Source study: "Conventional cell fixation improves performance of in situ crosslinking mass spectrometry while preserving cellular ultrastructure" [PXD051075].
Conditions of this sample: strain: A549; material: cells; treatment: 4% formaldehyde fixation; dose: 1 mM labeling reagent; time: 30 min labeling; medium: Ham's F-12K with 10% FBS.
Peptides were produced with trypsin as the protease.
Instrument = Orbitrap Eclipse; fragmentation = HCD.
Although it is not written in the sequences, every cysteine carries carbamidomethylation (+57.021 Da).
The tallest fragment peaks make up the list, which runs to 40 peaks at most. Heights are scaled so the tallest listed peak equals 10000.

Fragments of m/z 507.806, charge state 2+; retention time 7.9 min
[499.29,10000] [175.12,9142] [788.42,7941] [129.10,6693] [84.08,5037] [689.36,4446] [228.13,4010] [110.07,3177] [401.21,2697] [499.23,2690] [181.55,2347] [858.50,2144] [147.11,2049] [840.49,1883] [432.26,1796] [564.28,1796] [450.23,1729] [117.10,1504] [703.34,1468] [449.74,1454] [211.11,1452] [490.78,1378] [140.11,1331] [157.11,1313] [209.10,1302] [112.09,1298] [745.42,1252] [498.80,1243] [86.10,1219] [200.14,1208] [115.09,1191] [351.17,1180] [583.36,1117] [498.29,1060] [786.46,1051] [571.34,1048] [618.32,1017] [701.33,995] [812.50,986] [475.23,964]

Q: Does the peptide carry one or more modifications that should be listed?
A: The answer is no.

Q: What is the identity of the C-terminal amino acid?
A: Arginine (R).

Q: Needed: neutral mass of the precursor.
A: Using (m/z − 1.00728) × 2, the mass is 1013.597 Da.

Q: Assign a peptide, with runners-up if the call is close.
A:
  RLLAEKER, strong

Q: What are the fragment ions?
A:
175.12  y1
432.26  y3
745.42  y6
858.50  y7
583.36  b5
840.49  b7
157.11  y1-H2O
812.50  a7
498.80  parent-H2O²⁺
499.29  parent-NH3²⁺
84.08  immonium K-NH3
86.10  immonium L/I
112.09  immonium R-NH3

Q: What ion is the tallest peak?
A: Peak m/z 499.29 -> parent-NH3²⁺: the whole peptide after loss of ammonia.

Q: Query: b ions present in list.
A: b5 and b7.

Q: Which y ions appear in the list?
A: y1, y3, y6 and y7.

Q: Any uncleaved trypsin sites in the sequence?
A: No cut occurred after R1 and K6, so the count is 2.